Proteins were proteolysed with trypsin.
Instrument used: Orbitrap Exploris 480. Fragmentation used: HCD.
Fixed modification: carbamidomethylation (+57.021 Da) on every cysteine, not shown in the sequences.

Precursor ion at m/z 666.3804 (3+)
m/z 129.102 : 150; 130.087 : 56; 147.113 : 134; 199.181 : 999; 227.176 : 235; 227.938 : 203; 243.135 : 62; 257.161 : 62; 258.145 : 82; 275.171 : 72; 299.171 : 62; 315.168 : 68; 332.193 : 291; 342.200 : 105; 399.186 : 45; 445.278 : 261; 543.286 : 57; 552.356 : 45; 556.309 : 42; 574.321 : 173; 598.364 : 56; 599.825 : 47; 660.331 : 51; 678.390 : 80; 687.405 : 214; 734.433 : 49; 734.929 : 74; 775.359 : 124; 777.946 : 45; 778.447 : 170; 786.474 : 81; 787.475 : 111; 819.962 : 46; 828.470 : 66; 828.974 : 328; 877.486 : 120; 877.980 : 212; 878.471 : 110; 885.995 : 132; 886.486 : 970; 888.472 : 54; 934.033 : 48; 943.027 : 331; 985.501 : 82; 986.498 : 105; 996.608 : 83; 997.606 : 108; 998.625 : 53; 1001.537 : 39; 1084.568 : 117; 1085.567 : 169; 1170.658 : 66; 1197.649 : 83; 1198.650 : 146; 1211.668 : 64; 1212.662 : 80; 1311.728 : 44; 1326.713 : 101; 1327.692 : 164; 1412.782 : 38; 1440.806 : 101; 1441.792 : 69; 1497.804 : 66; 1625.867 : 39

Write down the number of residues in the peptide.
It has 18 residues.

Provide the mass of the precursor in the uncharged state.
1996.119 Da, which is the difference m/z − 1.00728 multiplied by 3.

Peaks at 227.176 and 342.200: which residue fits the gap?
The residue matching the gap of 115.024 is aspartate (D), residue mass 115.027.

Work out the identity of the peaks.
m/z 129.102: y_1-H2O
m/z 130.087: y_1-NH3
m/z 147.113: y_1
m/z 199.181: a_2
m/z 227.176: b_2
m/z 243.135: internal-IE
m/z 257.161: y_2-H2O
m/z 258.145: y_2-NH3
m/z 275.171: y_2
m/z 299.171: internal-LGQ
m/z 315.168: y_3-NH3
m/z 332.193: y_3
m/z 342.200: b_3
m/z 445.278: y_4
m/z 556.309: y_5-H2O
m/z 574.321: y_5
m/z 687.405: y_6
m/z 734.433: y_13^2
m/z 734.929: y_13^2 M+1
m/z 777.946: y_14^2
m/z 786.474: y_7
m/z 819.962: y_15-NH3^2
m/z 828.470: y_15^2
m/z 885.995: y_16^2
m/z 996.608: y_9
m/z 1001.537: b_9
m/z 1211.668: b_11
m/z 1212.662: b_11 M+1

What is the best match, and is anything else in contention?
IIDTSLSRDPLVIELGQK
P(correct): 99%
Could also be: n/a

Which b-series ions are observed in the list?
b2, b3, b9 and b11.

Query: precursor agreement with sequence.
Taking 666.3808 as the calculated m/z, the error equals -0.5 ppm.

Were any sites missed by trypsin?
1 skipped, after R8.